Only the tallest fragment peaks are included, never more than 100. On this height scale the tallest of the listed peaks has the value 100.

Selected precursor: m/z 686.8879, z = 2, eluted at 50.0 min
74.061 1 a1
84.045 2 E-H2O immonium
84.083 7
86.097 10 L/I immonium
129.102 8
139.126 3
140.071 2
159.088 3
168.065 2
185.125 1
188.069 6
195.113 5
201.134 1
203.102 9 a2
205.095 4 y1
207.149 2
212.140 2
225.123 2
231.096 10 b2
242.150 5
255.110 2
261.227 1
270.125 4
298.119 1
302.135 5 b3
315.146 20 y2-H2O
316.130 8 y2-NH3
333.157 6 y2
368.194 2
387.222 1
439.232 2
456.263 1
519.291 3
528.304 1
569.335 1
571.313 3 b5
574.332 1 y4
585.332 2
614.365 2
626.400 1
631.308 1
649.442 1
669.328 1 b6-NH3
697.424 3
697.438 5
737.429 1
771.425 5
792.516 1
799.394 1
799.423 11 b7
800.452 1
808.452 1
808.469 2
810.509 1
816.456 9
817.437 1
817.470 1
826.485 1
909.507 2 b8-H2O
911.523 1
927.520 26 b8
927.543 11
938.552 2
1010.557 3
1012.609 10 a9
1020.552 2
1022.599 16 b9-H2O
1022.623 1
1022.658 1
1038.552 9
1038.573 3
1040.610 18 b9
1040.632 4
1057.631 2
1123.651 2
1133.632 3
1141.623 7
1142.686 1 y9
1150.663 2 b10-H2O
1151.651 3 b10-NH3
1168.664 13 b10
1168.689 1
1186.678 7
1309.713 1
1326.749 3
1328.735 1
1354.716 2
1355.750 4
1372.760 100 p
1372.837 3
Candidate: TEALRDLKIQW, probability 99%
Mods: none
Elemental formula: C62H101N17O18
Calculated mass: 1371.7510 Da
Precursor mass error: +7.4 ppm
Share of listed intensity explained: 60%
Backbone bonds with an ion: 7 of 10
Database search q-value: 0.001
Protein: Tripeptidyl-peptidase 2 (TPP2, P29144)
Protein positions: 1022-1032
Measured neutral mass: 1371.761 Da
Order not fixed by the main ion series: T1-E2, L4-R5, D6-L7

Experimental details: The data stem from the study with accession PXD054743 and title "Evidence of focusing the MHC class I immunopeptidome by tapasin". The sample under study is from Homo sapiens. Conditions of this sample: strain: LCL 721.220; material: B-lymphoblast cell line; genotype: HLA-B*44:02 with tapasin; extract: MHC class I immunoaffinity purified peptides, acid eluted; fraction: 6. Note that the peptides were measured with no protease digestion. The measurements were made on TripleTOF 5600.